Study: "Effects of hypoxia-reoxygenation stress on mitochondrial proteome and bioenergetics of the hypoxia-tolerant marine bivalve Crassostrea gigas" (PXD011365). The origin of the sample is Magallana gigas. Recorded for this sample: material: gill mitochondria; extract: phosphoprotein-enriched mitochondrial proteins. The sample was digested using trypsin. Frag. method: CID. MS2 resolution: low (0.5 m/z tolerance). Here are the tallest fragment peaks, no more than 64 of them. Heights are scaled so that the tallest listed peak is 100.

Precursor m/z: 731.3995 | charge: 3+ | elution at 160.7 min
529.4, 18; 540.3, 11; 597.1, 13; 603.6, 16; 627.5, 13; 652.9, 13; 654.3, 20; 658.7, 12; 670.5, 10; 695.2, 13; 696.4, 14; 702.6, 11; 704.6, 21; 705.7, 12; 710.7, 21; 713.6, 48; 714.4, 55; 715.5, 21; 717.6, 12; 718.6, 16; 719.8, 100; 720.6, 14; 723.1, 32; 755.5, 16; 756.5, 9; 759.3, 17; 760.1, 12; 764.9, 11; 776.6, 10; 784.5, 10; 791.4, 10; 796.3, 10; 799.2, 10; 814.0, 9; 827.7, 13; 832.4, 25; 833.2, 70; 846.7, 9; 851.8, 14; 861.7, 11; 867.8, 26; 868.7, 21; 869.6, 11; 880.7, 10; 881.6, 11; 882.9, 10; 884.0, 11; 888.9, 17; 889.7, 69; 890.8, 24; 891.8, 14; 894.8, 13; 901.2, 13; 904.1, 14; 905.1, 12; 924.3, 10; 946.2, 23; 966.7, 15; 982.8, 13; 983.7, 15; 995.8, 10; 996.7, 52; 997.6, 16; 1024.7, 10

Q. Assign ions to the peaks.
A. 529.4 b5; 540.3 y4; 627.5 y5; 710.7 y12^2 or b13-H2O^2; 719.8 b13^2; 755.5 y6; 756.5 y6 13C; 983.7 b9

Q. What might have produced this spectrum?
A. NSTIIFPLPIDLLQSFMSR
Probability: 99%

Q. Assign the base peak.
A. For m/z 719.8, the assignment is b13^2: the first 13 residues (NSTIIFPLPIDLL), charge 2+.

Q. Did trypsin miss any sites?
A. There are none.

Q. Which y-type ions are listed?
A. y4, y5 and y6.